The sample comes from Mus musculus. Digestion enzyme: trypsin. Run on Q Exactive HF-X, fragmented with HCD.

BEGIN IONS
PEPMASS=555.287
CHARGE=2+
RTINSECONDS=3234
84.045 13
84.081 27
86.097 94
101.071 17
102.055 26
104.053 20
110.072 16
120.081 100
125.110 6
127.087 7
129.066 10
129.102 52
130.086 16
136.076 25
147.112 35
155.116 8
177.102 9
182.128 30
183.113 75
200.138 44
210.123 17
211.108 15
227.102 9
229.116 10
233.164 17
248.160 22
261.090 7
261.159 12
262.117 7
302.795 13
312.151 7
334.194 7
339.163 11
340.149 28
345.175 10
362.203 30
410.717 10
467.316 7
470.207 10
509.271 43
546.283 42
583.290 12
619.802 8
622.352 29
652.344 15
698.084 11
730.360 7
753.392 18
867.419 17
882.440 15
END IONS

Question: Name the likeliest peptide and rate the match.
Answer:
* QVEMLFNTK	0.99

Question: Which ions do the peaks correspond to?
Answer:
84.05 → immonium E-H2O
84.08 → immonium K-NH3
86.10 → immonium L/I
101.07 → a1
102.06 → immonium E
104.05 → immonium M
120.08 → immonium F
129.10 → y1-H2O
130.09 → y1-NH3
147.11 → y1
200.14 → a2
210.12 → b2-H2O
211.11 → b2-NH3
229.12 → internal VE
233.16 → internal LF-CO
248.16 → y2
261.09 → internal EM
261.16 → internal LF
262.12 → internal FN
339.16 → b3-H2O
340.15 → b3-NH3
345.18 → y3-NH3
362.20 → y3
470.21 → b4-H2O
509.27 → y4
546.28 → p-H2O^2
583.29 → b5-H2O
622.35 → y5
730.36 → b6-H2O
753.39 → y6
882.44 → y7

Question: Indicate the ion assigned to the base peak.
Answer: At m/z 120.081 the ion is immonium F, which denotes the immonium ion of phenylalanine.

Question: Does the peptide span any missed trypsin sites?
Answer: The peptide contains none.

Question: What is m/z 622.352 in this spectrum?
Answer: The peak at m/z 622.352 comes from y5, that is, the last 5 residues (LFNTK), charge 1+.

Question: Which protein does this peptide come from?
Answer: General transcription factor II-I repeat domain-containing protein 1 (Gtf2ird1, Q9JI57), residues 568 to 576; it is shared, with other genes numbering 1.